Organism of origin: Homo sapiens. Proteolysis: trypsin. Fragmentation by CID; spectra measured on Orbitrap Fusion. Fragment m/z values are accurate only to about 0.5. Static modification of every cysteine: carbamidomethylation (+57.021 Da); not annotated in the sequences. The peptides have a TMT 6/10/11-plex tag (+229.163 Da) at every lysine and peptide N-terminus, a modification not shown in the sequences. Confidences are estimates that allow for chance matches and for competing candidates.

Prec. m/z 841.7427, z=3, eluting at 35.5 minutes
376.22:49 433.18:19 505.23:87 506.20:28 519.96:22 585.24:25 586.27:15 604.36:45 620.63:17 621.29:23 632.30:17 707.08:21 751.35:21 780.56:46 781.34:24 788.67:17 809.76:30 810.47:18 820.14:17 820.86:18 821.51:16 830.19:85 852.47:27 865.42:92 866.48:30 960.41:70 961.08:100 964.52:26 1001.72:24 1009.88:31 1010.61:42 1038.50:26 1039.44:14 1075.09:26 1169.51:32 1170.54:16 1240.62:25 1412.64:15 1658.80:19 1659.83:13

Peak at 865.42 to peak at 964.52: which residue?
The gap equals 99.10 and corresponds to valine (V), which has a residue mass of 99.07.

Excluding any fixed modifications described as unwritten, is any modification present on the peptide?
Yes, oxidation on M16.

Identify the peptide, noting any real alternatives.
SSEVGYDAMAGDFVNM[Oxidation]VEK, high, 99%

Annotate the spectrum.
376.22: y1 or a2; 433.18: y5 2+; 505.23: y2 or a3; 519.96: b8 2+; 585.24: b9 2+; 604.36: y3; 620.63: b10 2+; 632.30: b4; 707.08: b12 2+; 751.35: y4; 780.56: b13 2+; 820.86: b14-H2O 2+; 830.19: b14 2+; 852.47: b6; 865.42: y5; 866.48: y5 13C; 960.41: b16 2+; 964.52: y6; 1009.88: b17 2+; 1038.50: b8; 1039.44: b8 13C; 1169.51: b9; 1170.54: b9 13C; 1240.62: b10; 1412.64: b12; 1658.80: b14; 1659.83: b14 13C

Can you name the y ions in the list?
y3, y4, y5 and y6.

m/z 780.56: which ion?
The signal at m/z 780.56 is annotated b13 2+: the first 13 residues (SSEVGYDAMAGDF), charge 2+.

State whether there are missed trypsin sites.
No missed cleavages.

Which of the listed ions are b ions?
b4, b6, b8, b9, b10, b12, b13, b14, b16 and b17.